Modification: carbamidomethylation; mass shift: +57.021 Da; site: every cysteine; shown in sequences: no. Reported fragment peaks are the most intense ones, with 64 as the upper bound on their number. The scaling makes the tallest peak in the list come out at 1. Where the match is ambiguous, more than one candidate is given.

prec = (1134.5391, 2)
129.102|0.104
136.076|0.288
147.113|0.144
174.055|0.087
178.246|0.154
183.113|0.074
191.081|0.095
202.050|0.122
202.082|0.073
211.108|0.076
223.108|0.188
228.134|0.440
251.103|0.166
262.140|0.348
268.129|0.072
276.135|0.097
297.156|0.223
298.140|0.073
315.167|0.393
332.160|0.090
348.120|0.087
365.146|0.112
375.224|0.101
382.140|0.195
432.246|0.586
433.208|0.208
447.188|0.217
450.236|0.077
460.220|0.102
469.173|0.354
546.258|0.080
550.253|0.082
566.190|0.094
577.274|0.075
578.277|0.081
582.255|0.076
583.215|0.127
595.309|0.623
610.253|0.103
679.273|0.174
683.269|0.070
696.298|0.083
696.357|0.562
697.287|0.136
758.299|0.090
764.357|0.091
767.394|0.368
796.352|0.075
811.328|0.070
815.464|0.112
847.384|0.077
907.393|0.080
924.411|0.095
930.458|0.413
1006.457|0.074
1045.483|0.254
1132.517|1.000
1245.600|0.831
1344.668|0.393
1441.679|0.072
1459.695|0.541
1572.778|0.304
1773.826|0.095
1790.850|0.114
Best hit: LNSYW[Dioxidation]LDVLSDYATYGIDK
Conf.: 90%
Lower-ranked matches: nothing close
Elemental formula: C104H150N22O35
Mass error: +0.1 ppm
Observed mass: 2267.064 Da
Marked peaks: 129.10: y1-H2O, 136.08: Imm-Y, 147.11: y1, 202.08: internal NS, 211.11: b2-NH3, 223.11: internal SY-CO, 228.13: b2, 251.10: internal SY, 262.14: y2, 297.16: b3-H2O, 298.14: b3-NH3, 315.17: b3, 332.16: internal W[Dioxidation]L, 365.15: internal NSY, 375.22: y3, 382.14: internal YW[Dioxidation], 432.25: y4, 447.19: internal W[Dioxidation]LD, 460.22: b4-H2O, 469.17: internal SYW[Dioxidation], 546.26: internal W[Dioxidation]LDV, 578.28: y5-NH3, 582.26: internal SYW[Dioxidation]L, 583.22: internal NSYW[Dioxidation], 595.31: y5, 610.25: internal YW[Dioxidation]LD, 679.27: b5-NH3, 696.30: b5, 696.36: y6, 767.39: y7, 924.41: b7, 930.46: y8, 1006.46: b8-NH3, 1045.48: y9, 1132.52: y10, 1245.60: y11, 1344.67: y12, 1441.68: y13-H2O, 1459.70: y13, 1572.78: y14, 1773.83: y15-NH3, 1790.85: y15

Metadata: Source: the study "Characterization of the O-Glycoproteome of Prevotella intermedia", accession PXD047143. Organism of origin: Prevotella intermedia ATCC 25611 = DSM 20706. Sample conditions: strain: ATCC 25611. The digest was prepared with trypsin. The mass spectrometer was Orbitrap Fusion Lumos.